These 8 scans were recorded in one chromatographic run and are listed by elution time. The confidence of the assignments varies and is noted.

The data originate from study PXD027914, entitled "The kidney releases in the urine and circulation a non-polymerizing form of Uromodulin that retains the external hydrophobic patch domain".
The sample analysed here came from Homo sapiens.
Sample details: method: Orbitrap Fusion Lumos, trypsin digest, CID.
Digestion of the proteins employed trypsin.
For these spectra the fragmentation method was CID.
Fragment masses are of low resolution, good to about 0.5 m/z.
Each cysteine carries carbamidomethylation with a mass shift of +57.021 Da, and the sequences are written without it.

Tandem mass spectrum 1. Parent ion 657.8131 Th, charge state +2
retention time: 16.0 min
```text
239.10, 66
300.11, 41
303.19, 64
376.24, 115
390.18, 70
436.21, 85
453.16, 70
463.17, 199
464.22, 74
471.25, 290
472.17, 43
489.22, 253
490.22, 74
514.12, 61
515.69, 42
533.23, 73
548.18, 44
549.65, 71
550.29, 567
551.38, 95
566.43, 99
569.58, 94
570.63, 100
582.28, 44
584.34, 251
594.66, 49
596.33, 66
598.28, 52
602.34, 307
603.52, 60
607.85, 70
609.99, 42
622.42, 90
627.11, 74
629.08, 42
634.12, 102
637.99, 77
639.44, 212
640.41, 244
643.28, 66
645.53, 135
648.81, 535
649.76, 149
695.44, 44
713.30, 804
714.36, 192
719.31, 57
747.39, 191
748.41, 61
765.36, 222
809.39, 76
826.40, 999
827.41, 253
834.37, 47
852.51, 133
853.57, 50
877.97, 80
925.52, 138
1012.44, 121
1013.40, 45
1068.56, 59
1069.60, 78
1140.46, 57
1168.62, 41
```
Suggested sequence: SSQSVLYSSNN[Deamidated]K
Estimated confidence: 0.75
Other contenders: SSQSVLYSSN[Deamidated]NK, 0.25
Protein's organism: Homo sapiens
Peaks accounted for (best match): 303.19 (b3), 376.24 (y3), 390.18 (b4), 463.17 (y4), 464.22 (y4 13C), 471.25 (b5-H2O), 489.22 (b5), 490.22 (b5 13C), 533.23 (y5-NH3), 550.29 (y5), 551.38 (y5 13C), 584.34 (b6-H2O), 602.34 (b6), 603.52 (b6 13C), 648.81 (parent-H2O²⁺), 713.30 (y6), 714.36 (y6 13C), 747.39 (b7-H2O), 765.36 (b7), 809.39 (y7-NH3), 826.40 (y7), 827.41 (y7 13C), 834.37 (b8-H2O), 852.51 (b8), 853.57 (b8 13C), 925.52 (y8), 1012.44 (y9), 1013.40 (y9 13C), 1168.62 (b11)

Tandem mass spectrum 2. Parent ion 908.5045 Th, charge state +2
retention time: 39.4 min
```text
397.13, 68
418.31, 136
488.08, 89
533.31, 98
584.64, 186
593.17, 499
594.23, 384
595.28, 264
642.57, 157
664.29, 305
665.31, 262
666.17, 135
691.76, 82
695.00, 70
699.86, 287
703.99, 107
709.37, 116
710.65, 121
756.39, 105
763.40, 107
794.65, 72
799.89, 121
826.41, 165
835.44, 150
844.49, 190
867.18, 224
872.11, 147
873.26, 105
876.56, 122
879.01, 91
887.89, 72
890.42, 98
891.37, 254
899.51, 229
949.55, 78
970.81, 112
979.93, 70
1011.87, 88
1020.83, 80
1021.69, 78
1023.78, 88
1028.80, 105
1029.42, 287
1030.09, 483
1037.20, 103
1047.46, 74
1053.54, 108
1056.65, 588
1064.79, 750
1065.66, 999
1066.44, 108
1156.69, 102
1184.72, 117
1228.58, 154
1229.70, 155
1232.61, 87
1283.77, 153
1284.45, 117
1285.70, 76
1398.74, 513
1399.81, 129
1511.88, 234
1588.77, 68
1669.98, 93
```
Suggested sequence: KVTVRPGESVMVN[Deamidated]ISAK
Estimated confidence: 0.99
Theoretical neutral mass: 1814.9924 Da | Bonds covered: 10 of 16 | Protein's organism: Homo sapiens
Peaks accounted for: 418.31 (y4), 533.31 (y5), 593.17 (b11²⁺), 642.57 (b12²⁺), 695.00 (y13²⁺), 763.40 (y7), 844.49 (y8-H2O or y16²⁺), 899.51 (parent-H2O²⁺), 949.55 (y9), 1053.54 (b10), 1156.69 (a11), 1184.72 (b11), 1232.61 (y12), 1283.77 (b12), 1398.74 (b13), 1399.81 (b13 13C), 1511.88 (b14), 1588.77 (y15), 1669.98 (b16)

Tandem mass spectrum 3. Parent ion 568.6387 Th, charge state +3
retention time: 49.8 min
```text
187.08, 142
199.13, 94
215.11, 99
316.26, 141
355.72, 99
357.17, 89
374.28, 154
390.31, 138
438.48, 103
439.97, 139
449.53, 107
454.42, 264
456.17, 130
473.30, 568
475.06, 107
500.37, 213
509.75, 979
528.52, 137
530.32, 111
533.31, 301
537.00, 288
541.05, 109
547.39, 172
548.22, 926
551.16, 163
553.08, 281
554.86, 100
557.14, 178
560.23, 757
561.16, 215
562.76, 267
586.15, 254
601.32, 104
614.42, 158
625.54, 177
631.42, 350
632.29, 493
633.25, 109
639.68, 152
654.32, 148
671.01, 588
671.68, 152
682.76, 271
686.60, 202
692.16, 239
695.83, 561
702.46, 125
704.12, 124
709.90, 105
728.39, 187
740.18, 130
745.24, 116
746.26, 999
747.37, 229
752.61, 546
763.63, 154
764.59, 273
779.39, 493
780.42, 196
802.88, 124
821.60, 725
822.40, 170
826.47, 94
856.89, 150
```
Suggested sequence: VTVRPGESVM[Oxidation]VN[Deamidated]ISAK
Estimated confidence: 0.90
Theoretical neutral mass: 1702.8924 Da | Bonds covered: 8 of 15 | Protein's organism: Homo sapiens
Peaks accounted for: 439.97 (y8²⁺), 456.17 (b4), 533.31 (y5), 537.00 (b10²⁺), 548.22 (y10²⁺), 562.76 (parent-H2O³⁺), 632.29 (y6), 633.25 (y6 13C), 752.61 (y14²⁺), 779.39 (y7), 780.42 (y7 13C), 802.88 (y15²⁺), 826.47 (b8)

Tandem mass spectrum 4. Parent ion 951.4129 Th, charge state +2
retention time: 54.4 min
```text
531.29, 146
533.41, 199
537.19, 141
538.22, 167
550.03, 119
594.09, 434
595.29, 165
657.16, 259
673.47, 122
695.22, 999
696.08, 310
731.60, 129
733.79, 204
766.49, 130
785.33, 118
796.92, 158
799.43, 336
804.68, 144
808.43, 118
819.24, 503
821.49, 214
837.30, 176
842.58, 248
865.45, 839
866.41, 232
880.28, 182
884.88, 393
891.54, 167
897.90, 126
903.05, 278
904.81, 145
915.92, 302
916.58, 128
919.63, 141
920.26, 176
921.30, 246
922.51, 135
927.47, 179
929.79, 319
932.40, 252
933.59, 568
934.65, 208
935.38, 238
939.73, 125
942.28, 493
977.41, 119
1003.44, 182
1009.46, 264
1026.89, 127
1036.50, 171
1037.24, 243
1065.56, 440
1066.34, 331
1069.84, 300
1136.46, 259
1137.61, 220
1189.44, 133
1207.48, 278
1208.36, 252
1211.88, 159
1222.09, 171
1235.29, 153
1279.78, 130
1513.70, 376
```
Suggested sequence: TCQ[Deamidated]GSCAALSGLTGCTTR
Estimated confidence: 0.55
Peaks accounted for: 533.41 (y10²⁺), 537.19 (y4), 594.09 (y5), 695.22 (y6 or b6), 808.43 (y7), 819.24 (b8-H2O), 837.30 (b8), 865.45 (y8), 866.41 (y8 13C), 932.40 (b9-H2O), 935.38 (y9-NH3), 942.28 (parent-H2O²⁺), 1037.24 (b10), 1065.56 (y10), 1136.46 (y11), 1137.61 (y11 13C), 1189.44 (b12-H2O or y12-H2O), 1207.48 (y12 or b12)

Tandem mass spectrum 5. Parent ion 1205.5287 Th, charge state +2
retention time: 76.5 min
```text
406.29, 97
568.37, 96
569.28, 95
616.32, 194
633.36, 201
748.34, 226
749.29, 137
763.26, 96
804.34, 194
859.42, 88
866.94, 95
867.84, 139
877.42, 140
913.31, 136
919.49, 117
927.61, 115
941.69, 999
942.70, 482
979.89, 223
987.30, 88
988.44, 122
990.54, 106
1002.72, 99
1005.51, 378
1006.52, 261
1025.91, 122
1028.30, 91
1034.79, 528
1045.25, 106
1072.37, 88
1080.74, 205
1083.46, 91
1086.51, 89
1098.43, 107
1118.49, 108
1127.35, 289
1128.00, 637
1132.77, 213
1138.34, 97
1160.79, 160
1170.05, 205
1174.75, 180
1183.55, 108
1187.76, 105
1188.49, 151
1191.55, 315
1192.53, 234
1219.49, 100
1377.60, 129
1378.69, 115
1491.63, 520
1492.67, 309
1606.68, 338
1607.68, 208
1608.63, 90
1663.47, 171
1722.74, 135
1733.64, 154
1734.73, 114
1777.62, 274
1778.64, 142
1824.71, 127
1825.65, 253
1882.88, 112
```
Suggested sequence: VWGSVCDDNWGEKEDQVVCK
Estimated confidence: 0.98
Theoretical neutral mass: 2409.0365 Da | Bonds covered: 11 of 19 | Protein's organism: Homo sapiens
Peaks accounted for: 406.29 (y3), 616.32 (y5-NH3), 633.36 (y5), 748.34 (y6), 749.29 (y6 13C), 804.34 (b7), 859.42 (y7-H2O), 877.42 (y7), 919.49 (b8), 941.69 (y15²⁺), 988.44 (y8-NH3), 1005.51 (y8), 1006.52 (y8 13C), 1034.79 (y17²⁺), 1191.55 (y10), 1192.53 (y10 13C), 1219.49 (b10), 1377.60 (y11), 1378.69 (y11 13C), 1491.63 (y12), 1492.67 (y12 13C), 1606.68 (y13), 1607.68 (y13 13C), 1777.62 (b15), 1778.64 (b15 13C)

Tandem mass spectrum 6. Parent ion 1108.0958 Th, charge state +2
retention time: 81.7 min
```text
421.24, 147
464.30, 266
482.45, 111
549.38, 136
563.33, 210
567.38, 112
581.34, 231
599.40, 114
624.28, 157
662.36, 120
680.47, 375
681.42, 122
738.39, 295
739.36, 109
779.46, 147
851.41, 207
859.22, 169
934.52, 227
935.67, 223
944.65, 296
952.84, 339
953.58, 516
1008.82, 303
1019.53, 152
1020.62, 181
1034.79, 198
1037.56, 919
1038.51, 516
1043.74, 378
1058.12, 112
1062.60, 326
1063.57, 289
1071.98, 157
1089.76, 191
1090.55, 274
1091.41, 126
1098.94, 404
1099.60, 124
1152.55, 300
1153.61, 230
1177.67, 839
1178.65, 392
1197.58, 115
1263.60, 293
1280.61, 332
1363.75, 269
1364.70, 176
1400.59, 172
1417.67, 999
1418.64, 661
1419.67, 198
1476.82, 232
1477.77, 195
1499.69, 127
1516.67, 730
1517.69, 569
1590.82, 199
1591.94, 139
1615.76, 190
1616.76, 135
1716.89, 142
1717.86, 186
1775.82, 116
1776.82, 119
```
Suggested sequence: VVSVLTVVHQDWLNGKEYK picked at isotope +1
Estimated confidence: 0.85
Theoretical neutral mass: 2213.1845 Da | Bonds covered: 14 of 18 | Protein's organism: Homo sapiens
Peaks accounted for: 421.24 (y3-H2O), 549.38 (y4-H2O), 567.38 (y4), 581.34 (b6-H2O), 599.40 (b6), 624.28 (y5), 680.47 (b7-H2O), 681.42 (b7-H2O 13C), 738.39 (y6), 739.36 (y6 13C), 779.46 (b8-H2O), 851.41 (y7), 859.22 (y14²⁺), 934.52 (b9), 1008.82 (y17²⁺), 1019.53 (y8-H2O), 1034.79 (b18²⁺), 1037.56 (y8), 1038.51 (y8 13C), 1058.12 (y18²⁺), 1062.60 (b10), 1098.94 (parent-H2O²⁺), 1152.55 (y9), 1153.61 (y9 13C), 1177.67 (b11), 1178.65 (b11 13C), 1263.60 (y10-NH3), 1280.61 (y10), 1363.75 (b12), 1364.70 (b12 13C), 1417.67 (y11), 1418.64 (y11 13C), 1476.82 (b13), 1477.77 (b13 13C), 1499.69 (y12-NH3), 1516.67 (y12), 1517.69 (y12 13C), 1590.82 (b14), 1591.94 (b14 13C), 1615.76 (y13), 1616.76 (y13 13C), 1716.89 (y14), 1717.86 (y14 13C)

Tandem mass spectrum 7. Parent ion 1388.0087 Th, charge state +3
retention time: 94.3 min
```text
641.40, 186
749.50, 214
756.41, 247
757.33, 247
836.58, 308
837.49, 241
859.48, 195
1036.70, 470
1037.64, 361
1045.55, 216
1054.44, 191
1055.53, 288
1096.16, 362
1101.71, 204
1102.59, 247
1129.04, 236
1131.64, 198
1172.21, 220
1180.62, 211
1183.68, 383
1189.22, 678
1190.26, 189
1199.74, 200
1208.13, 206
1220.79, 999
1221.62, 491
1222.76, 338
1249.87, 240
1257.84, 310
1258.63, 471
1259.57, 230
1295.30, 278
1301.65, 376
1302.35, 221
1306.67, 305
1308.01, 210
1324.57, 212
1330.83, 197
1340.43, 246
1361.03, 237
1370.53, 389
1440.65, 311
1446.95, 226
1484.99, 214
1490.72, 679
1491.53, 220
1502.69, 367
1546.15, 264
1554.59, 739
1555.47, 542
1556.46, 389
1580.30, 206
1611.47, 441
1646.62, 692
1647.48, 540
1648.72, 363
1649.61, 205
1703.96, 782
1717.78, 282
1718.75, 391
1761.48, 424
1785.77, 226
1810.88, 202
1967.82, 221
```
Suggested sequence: VQWKVDNALQSGN[Deamidated]SQESVTEQDSKDSTYSLSSTLTLSK
Estimated confidence: 0.65
Other contenders: VQWKVDNALQSGNSQ[Deamidated]ESVTEQDSKDSTYSLSSTLTLSK, 0.20; VQWKVDNALQ[Deamidated]SGNSQESVTEQDSKDSTYSLSSTLTLSK, 0.10
Peaks accounted for (best match): 641.40 (b5), 749.50 (y7), 756.41 (b6), 836.58 (y8), 859.48 (y16²⁺), 1036.70 (y10), 1037.64 (y10 13C), 1045.55 (y19²⁺), 1054.44 (b9), 1096.16 (y20²⁺), 1101.71 (b20²⁺), 1189.22 (y22²⁺), 1199.74 (y11), 1330.83 (b24²⁺), 1361.03 (y25²⁺), 1490.72 (y28²⁺), 1502.69 (y14), 1554.59 (y29²⁺), 1611.47 (y30²⁺), 1646.62 (y31²⁺), 1703.96 (y32²⁺), 1717.78 (y16), 1761.48 (y33²⁺), 1785.77 (b16), 1810.88 (y34²⁺), 1967.82 (y36²⁺)

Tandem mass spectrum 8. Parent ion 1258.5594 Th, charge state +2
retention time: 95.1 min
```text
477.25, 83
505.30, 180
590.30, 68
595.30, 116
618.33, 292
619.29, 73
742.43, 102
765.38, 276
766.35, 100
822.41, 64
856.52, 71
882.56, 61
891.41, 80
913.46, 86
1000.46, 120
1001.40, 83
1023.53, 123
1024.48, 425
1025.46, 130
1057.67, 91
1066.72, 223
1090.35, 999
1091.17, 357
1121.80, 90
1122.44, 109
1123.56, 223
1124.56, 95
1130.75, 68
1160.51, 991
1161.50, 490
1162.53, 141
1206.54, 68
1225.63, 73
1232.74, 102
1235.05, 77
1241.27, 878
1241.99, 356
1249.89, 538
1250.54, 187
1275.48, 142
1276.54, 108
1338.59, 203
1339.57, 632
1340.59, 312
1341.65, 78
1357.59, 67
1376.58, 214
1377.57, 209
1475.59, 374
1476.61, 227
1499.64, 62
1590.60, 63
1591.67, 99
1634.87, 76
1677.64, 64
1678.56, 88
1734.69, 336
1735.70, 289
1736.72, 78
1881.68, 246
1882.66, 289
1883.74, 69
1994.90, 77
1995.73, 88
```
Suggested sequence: QQQHLFGSN[Deamidated]VTDCSGNFCLFR
Estimated confidence: 0.95
Theoretical neutral mass: 2515.1009 Da | Bonds covered: 16 of 20 | Protein's organism: Homo sapiens
Peaks accounted for: 505.30 (b4-NH3), 595.30 (y4), 618.33 (b5-NH3), 619.29 (b5-NH3 13C), 742.43 (y5), 765.38 (b6-NH3), 766.35 (b6-NH3 13C), 822.41 (b7-NH3), 856.52 (y6), 913.46 (y7), 1000.46 (y8), 1001.40 (y8 13C), 1023.53 (b9-H2O), 1024.48 (b9-NH3), 1025.46 (b9-NH3 13C), 1057.67 (y18-H2O²⁺), 1066.72 (y18²⁺), 1122.44 (b10-H2O), 1123.56 (b10-NH3), 1124.56 (b10-NH3 13C), 1130.75 (y19²⁺), 1160.51 (y9), 1161.50 (y9 13C), 1249.89 (parent-H2O²⁺), 1250.54 (parent-NH3²⁺), 1275.48 (y10), 1276.54 (y10 13C), 1338.59 (b12-H2O), 1339.57 (b12-NH3), 1340.59 (b12-NH3 13C), 1376.58 (y11), 1377.57 (y11 13C), 1475.59 (y12), 1476.61 (y12 13C), 1499.64 (b13-NH3), 1590.60 (y13), 1677.64 (y14), 1734.69 (y15), 1735.70 (y15 13C), 1881.68 (y16), 1882.66 (y16 13C), 1994.90 (y17), 1995.73 (y17 13C)